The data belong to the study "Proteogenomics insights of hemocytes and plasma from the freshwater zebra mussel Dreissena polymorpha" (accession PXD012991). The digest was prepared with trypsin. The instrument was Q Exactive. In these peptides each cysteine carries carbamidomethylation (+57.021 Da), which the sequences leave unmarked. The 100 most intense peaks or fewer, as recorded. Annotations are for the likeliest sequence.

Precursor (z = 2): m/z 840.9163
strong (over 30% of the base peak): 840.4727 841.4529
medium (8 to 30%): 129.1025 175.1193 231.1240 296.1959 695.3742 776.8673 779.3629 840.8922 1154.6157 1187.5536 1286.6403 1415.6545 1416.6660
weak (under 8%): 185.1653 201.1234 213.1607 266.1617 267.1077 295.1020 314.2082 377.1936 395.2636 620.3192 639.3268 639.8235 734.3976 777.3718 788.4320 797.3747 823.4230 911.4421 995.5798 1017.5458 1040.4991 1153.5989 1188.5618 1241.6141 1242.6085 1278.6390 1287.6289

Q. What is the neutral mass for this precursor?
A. 1679.818 Da; that is (m/z − 1.00728) times 2.

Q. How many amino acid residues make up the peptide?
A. Length: 13 residues.

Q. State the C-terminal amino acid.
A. It is arginine (R).

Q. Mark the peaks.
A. y1 at 175.1193; y5 at 695.3742; y7 at 911.4421; y8 at 1040.4991; y9 at 1187.5536; y10 at 1286.6403; y11 at 1415.6545; y12++ at 776.8673; b2 at 266.1617; b3-H2O at 377.1936; internal-HE at 267.1077; y12++ iso1 at 777.3718; y9 iso1 at 1188.5618; y11 iso1 at 1416.6660

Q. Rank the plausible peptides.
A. KHEVFETDFHVHR
Confidence in the match: 99%
Other candidates: nothing close

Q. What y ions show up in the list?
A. y1, y5, y7, y8, y9, y10, y11 and y12.

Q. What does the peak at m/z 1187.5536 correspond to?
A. The signal at m/z 1187.5536 is annotated y9: the last 9 residues (FETDFHVHR), charge 1+.

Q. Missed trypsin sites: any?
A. The enzyme failed to cut after K1, giving a count of 1.